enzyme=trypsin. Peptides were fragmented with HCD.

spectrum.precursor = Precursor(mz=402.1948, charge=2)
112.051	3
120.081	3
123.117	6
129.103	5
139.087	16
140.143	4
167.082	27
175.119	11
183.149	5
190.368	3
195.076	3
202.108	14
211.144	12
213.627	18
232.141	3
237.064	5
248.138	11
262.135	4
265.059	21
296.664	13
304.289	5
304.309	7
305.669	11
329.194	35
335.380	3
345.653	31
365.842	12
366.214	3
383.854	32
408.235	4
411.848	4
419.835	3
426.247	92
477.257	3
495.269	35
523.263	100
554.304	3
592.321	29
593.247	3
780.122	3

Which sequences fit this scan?
LPS[Phospho]PPGR
P(correct): 90%
Runners-up: IPS[Phospho]PPGR (prob. 10%)
The sequence fits with Ile and with Leu.

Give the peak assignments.
175.119: y1+
232.141: y2+
329.194: y3+
426.247: y4+
213.627: y4++
593.247: y5+
345.653: y6++
211.144: b2+
408.235: y4-H2O+
495.269: y5-H3PO4+
248.138: y5-H3PO4++
592.321: y6-H3PO4+
296.664: y6-H3PO4++
183.149: a2+
237.064: int PS[Phospho]-CO
265.059: int PS[Phospho]

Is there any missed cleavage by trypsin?
None present.

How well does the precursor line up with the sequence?
Computed m/z 402.1942, giving +1.5 ppm error.

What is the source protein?
NOT2/NOT3/NOT5 C-terminal domain-containing protein (A0A913XU33), residues 270 to 276 (shared; other genes: 4).